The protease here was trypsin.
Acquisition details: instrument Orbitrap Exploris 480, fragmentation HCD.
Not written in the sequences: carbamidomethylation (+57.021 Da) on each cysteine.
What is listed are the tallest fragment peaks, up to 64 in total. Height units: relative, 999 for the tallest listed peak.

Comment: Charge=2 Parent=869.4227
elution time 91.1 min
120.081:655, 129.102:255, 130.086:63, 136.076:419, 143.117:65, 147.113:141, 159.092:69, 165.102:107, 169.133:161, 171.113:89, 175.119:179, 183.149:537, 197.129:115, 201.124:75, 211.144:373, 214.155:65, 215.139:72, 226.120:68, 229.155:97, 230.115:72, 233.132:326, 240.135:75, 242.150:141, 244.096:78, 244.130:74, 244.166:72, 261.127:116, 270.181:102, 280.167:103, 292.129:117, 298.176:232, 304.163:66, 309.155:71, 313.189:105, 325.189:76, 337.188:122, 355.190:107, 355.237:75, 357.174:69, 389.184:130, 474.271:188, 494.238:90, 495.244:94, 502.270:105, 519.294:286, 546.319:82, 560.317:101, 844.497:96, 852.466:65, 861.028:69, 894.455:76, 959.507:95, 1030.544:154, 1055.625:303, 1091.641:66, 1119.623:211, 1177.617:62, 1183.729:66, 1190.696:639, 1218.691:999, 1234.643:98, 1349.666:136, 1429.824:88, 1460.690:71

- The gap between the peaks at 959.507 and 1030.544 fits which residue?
  Here the gap is 71.037, a match for alanine (A) with its residue mass of 71.037.

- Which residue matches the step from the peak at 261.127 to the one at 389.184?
  The interval measures 128.057 and matches glutamine (Q), residue mass 128.059.

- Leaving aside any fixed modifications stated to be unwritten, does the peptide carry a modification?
  Yes, report oxidation on M1.

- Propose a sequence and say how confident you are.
  M[+15.9949]LQDGFADELNEIVK
Posterior probability: 99%

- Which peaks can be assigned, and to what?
  120.081 Imm-F; 129.102 y1-H2O; 130.086 y1-NH3; 147.113 y1; 197.129 b2-CH4SO; 229.155 y2-NH3; 233.132 a2; 261.127 b2; 325.189 b3-CH4SO; 389.184 b3; 959.507 y8; 1030.544 y9; 1177.617 y10; 1234.643 y11; 1349.666 y12; 1460.690 y13-NH3